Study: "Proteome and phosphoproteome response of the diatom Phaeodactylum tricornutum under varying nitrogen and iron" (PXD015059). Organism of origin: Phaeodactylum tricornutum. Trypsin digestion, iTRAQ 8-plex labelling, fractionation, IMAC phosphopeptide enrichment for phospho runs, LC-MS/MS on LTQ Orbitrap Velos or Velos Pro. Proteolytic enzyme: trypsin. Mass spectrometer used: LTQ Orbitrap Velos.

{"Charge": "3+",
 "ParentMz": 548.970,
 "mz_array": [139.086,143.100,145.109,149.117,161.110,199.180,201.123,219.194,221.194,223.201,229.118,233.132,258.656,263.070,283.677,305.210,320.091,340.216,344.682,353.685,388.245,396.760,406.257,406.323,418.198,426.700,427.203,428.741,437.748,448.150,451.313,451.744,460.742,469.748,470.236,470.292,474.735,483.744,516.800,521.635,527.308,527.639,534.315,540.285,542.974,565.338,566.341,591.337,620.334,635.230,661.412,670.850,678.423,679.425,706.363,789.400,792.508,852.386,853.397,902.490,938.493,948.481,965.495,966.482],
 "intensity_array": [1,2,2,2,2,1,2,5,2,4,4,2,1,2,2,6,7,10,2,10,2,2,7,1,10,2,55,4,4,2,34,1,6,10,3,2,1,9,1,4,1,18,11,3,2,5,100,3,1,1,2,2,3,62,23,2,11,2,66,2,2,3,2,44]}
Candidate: (+304.21)-TQGDM(+15.99)ILDK(+304.21) 99%
Elemental formula: C56[13C]14H121N17[15N]2O23S; Calculated monoisotopic mass: 1643.9014 Da; Intensity explained: 70%; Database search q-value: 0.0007; Taxon: Phaeodactylum tricornutum; Order not fixed by the main ion series: none
Assigned peaks: 201.123 int LD-CO, 229.118 int LD, 263.070 int DM(+15.99), 283.677 y2²⁺, 305.210 cleaved tag, 320.091 int GDM(+15.99), 340.216 y3²⁺, 388.245 y4-NH3²⁺, 396.760 y4²⁺, 406.257 b1, 448.150 int QGDM(+15.99), 451.313 y1, 527.639 parent-CH4SO³⁺, 534.315 b2, 566.341 y2, 591.337 b3, 661.412 y3-H2O, 679.425 y3, 706.363 b4, 789.400 b5-CH4SO, 792.508 y4, 853.397 b5, 966.482 b6